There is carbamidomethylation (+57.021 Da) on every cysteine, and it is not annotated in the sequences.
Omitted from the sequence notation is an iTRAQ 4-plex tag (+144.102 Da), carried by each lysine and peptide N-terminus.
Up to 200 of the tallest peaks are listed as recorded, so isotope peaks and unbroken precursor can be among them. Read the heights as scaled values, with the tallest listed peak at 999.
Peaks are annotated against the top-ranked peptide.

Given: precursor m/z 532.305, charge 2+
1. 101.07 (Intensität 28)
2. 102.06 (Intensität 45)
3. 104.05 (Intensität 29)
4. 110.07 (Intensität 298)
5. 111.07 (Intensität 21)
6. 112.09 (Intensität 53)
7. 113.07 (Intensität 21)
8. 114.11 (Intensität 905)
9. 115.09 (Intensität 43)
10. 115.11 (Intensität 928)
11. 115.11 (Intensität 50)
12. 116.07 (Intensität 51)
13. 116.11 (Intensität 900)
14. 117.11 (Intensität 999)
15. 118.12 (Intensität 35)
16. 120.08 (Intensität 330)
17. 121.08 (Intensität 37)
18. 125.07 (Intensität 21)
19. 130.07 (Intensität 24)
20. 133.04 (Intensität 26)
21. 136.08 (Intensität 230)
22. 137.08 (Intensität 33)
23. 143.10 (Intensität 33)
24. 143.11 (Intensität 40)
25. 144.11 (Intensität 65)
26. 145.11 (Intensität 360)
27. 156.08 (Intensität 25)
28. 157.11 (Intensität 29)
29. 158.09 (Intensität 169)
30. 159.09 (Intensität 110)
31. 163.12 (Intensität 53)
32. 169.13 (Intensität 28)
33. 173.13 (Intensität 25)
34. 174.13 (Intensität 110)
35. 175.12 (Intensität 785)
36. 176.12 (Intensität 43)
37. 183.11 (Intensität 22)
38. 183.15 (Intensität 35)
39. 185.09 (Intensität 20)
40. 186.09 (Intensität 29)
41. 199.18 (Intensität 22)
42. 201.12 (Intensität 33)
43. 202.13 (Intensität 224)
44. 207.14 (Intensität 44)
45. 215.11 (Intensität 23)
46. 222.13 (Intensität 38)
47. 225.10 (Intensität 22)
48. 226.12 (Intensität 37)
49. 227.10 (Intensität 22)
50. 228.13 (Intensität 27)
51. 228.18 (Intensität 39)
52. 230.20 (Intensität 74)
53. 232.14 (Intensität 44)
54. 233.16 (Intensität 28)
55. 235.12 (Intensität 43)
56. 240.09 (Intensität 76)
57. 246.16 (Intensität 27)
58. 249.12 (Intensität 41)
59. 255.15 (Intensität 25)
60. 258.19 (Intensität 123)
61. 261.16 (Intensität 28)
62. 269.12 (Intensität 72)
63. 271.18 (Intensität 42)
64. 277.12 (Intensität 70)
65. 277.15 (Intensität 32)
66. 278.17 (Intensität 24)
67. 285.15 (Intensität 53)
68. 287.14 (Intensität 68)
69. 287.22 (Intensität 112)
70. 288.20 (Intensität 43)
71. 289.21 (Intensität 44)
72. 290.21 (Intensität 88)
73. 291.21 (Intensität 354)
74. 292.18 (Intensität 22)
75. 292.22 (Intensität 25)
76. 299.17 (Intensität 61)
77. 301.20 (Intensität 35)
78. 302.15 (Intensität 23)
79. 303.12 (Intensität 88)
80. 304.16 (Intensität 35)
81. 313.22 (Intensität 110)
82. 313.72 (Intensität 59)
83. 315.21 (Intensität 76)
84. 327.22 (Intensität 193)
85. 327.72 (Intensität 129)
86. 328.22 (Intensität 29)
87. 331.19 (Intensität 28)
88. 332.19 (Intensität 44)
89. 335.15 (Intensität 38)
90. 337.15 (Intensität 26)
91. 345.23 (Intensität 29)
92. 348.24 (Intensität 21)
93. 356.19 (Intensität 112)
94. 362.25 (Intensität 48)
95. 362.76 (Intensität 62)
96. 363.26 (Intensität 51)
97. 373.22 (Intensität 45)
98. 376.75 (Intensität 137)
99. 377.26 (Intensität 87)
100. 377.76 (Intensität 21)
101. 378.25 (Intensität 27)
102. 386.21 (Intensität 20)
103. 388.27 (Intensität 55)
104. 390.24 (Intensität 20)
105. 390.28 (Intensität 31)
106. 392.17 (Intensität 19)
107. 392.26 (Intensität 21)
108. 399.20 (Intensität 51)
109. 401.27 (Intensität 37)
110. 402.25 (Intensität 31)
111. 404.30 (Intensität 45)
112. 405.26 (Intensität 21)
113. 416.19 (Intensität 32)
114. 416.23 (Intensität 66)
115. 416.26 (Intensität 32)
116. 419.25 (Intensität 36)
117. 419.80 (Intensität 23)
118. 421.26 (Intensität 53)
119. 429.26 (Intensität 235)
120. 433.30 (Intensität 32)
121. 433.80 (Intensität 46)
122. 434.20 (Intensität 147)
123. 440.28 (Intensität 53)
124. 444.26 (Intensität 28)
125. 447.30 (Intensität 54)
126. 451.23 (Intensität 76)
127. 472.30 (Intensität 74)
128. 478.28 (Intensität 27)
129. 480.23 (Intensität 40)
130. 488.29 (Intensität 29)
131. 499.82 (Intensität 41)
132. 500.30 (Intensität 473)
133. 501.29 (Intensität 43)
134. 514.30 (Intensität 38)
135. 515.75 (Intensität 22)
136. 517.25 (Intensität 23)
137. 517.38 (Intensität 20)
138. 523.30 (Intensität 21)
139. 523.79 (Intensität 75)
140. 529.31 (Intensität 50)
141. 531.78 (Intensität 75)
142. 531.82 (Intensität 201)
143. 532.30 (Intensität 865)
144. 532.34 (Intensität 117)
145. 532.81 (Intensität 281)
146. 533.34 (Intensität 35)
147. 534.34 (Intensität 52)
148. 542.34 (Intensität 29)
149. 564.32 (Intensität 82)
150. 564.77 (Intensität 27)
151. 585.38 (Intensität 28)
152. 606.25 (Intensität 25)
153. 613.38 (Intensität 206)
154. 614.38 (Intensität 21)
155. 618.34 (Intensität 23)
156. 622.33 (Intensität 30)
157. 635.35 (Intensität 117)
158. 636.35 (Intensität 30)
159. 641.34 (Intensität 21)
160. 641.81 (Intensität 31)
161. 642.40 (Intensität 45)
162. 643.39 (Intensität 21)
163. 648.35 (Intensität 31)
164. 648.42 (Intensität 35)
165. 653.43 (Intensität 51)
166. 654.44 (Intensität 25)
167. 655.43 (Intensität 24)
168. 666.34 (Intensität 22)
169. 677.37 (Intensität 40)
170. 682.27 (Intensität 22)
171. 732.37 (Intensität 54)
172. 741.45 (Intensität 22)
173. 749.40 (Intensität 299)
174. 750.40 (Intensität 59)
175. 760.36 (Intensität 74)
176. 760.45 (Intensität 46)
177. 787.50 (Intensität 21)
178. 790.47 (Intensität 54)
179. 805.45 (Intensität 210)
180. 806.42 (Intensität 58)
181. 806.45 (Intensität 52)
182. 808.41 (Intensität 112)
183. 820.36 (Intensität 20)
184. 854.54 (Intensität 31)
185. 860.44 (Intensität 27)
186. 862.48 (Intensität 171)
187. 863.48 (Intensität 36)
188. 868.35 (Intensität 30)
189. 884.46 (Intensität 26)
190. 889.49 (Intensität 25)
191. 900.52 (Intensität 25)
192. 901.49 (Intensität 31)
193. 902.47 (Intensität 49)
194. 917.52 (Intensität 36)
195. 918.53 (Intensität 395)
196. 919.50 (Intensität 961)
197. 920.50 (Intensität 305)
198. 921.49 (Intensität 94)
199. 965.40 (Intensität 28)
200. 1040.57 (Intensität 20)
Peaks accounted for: y1 = 175.12 | y2 = 304.16 | y3 = 451.23 | y4 = 564.32 | y5 = 635.35 | y6 = 749.40 | y7 = 862.48 | b1 = 202.13 | b2 = 315.21 | b3 = 429.26 | b4 = 500.30 | b5 = 613.38 | b6 = 760.45 | b7 = 889.49 | y1-H2O = 157.11 | y1-NH3 = 158.09 | y2-NH3 = 287.14 | y3-NH3 = 434.20 | y6-NH3 = 732.37 | a1 = 174.13 | a2 = 287.22 | a3 = 401.27 | a4 = 472.30 | a5 = 585.38 | p-H2O 2+ = 523.30 | p-NH3 2+ = 523.79 | int(INA) = 299.17 | Imm-E = 102.06 | Imm-R-NH3 = 112.09 | Imm-F = 120.08 | cleaved tag = 145.11 | reporter = 114.11 | reporter = 115.11 | reporter = 115.11 | reporter = 116.11 | reporter = 117.11 | reporter isotope = 118.12 | Imm-F isotope = 121.08 | y1 isotope = 176.12 | b5 isotope = 614.38 | y5 isotope = 636.35 | y6 isotope = 750.40 | y7 isotope = 863.48
Sequence: GINAIFER, probability 99%
Modified residues: only the fixed ones
Formula: C45[13C]3H78N13[15N]O13
Calculated mass: 1062.5944 Da
Cleavages seen: 7 of 7
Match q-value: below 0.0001
Precursor neutral mass: 1062.595 Da
Order not shown by the fragments: none

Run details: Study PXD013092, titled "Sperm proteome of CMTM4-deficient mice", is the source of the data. Sample: Mus musculus. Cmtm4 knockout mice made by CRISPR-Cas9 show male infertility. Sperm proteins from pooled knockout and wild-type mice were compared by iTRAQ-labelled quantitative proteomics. Protease for the digest: trypsin. Analysis was carried out on Q Exactive.